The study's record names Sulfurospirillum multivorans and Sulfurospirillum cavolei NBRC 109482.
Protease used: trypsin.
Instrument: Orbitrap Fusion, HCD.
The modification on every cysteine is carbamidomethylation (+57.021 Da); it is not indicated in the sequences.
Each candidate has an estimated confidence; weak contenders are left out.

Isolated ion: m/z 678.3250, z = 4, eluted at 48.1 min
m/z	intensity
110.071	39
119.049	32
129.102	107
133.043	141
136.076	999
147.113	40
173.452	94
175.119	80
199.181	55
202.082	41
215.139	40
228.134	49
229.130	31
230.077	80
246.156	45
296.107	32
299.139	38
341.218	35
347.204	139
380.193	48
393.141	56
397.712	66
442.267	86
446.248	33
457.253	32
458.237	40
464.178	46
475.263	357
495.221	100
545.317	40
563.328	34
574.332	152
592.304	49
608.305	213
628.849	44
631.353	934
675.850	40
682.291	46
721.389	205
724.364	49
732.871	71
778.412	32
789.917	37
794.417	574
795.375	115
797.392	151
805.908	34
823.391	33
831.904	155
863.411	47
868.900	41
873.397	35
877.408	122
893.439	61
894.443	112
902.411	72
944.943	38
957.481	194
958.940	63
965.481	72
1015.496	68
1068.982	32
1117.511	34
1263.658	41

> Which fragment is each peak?
y1+ +R 175.119; y2+ +A 246.156; y3+ +T 347.204; y4+ +Q 475.263; y5+ +V 574.332; y6+ +G 631.353; y7+ +Y 794.417; y7++ 397.712; y8+ +Y 957.481; y9+ +C 1117.511; y21+++ 823.391; b3+ +IEH 380.193; b4+ +D 495.221; b5+ +L 608.305; b6+ +I 721.389; b7+ +G 778.412; b8+ +D 893.439; b11+ +KEI 1263.658; b12++ +S 675.850; b13++ +N 732.871; b14++ +E 797.392; b15++ +C 877.408; b16++ +Y 958.940; b18++ +YG 1068.982; y2-NH3+ 229.130; y4-H2O+ 457.253; y4-NH3+ 458.237; b13-NH3++ 724.364; b15-NH3++ 868.900; a2+ 215.139; int. SN 202.082; int. VQ 228.134; immonium H 110.071; immonium C(cam) 133.043; immonium Y 136.076

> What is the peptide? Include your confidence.
IEHDLIGDKEISNECYYGVQTAR (prob. 0.99)

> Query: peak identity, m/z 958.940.
mz=958.940; ion=b16++; description=the first 16 residues (IEHDLIGDKEISNECY), charge 2+

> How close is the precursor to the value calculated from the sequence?
Since the calculated m/z is 678.3249, the error works out to +0.2 ppm.